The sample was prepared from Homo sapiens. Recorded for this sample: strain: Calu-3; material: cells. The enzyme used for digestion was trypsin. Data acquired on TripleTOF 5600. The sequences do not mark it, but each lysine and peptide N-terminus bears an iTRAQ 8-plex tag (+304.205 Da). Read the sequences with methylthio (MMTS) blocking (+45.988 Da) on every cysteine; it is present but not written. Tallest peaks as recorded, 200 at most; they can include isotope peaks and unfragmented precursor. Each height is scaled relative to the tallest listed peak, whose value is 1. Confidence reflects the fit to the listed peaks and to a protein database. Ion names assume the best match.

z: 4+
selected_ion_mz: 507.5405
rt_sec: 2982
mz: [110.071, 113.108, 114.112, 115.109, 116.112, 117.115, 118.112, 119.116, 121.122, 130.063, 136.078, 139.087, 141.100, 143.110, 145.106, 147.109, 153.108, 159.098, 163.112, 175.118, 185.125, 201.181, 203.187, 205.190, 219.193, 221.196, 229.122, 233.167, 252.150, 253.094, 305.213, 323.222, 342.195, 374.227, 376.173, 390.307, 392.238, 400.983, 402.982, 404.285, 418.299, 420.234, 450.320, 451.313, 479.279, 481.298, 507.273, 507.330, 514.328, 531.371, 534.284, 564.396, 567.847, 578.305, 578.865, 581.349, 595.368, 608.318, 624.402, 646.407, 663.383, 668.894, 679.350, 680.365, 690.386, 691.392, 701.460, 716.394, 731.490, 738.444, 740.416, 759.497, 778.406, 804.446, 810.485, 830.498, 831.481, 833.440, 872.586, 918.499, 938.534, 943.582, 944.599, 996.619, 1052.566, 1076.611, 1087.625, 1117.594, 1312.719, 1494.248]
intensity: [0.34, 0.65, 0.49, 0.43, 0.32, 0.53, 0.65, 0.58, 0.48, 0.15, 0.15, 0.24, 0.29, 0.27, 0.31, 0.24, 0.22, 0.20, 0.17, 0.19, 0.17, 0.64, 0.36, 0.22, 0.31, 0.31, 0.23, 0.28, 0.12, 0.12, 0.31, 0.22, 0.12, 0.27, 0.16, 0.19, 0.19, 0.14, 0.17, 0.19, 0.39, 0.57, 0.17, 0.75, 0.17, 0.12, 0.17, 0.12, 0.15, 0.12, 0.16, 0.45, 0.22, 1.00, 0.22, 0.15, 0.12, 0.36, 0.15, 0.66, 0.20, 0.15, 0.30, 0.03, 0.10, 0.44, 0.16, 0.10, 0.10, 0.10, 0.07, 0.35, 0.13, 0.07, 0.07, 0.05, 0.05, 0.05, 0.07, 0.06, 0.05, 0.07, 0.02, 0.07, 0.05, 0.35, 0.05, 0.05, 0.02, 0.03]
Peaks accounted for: y1 (451.313), y2 (564.396), y3 (701.460), y5(2+) (481.298), y6 (1076.611), y8(2+) (668.894), y11(2+) (804.446), b1 (420.234), b3 (578.305), b4 (691.392), y4-NH3 (831.481), a1 (392.238), H immonium (110.071), whole tag (305.213), reporter (113.108), reporter (114.112), reporter (115.109), reporter (116.112), reporter (117.115), reporter (118.112), reporter (119.116), reporter (121.122)
ID: DTGIFLDLM[Oxidation]HLK
Conf.: 99%
Could also be: none close
Precursor mass error: -2.6 ppm
Backbone bonds with an ion: 8 of 11
Source protein: X-ray repair cross-complementing protein 6 (XRCC6, P12956)
Species: Homo sapiens
Precursor neutral mass: 2026.133 Da
Stretches of unproven order: T2-G3, F5-L6, L8-M9